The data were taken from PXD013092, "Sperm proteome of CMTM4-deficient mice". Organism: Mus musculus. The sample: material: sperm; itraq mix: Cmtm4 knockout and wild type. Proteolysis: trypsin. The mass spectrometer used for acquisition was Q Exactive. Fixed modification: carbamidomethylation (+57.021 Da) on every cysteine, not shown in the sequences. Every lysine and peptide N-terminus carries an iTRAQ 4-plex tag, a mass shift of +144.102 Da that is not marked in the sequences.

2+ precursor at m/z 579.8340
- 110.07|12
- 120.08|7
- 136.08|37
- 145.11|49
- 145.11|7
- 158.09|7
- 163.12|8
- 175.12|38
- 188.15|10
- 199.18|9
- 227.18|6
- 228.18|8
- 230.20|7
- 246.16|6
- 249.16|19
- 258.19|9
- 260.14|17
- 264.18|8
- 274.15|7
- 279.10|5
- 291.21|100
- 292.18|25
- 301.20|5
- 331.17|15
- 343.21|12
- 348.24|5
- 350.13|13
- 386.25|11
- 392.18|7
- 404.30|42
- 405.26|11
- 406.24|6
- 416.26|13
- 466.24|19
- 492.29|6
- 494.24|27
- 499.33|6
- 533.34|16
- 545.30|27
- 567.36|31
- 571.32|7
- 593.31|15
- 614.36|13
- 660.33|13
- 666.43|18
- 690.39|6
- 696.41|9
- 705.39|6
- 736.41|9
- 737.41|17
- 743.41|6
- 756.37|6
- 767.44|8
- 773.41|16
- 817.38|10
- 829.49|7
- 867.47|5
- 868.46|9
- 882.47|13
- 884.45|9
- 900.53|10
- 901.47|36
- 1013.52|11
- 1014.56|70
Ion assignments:
175.12,y1+
416.26,y3+
545.30,y4+
660.33,y5+
773.41,y6+
901.47,y7+
258.19,b1+
386.25,b2+
499.33,b3+
614.36,b4+
743.41,b5+
158.09,y1-NH3+
884.45,y7-NH3+
230.20,a1+
571.32,parent-NH3++
145.11,intact tag
Shortlist:
- LQIDEQLR (prob. 99%)
PTMs: only the fixed ones | Precursor mass error: +0.7 ppm | Share of listed intensity explained: 27% | Backbone bonds with an ion: 6 of 7 | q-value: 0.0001 | Residues the ladder does not order: Q6-L7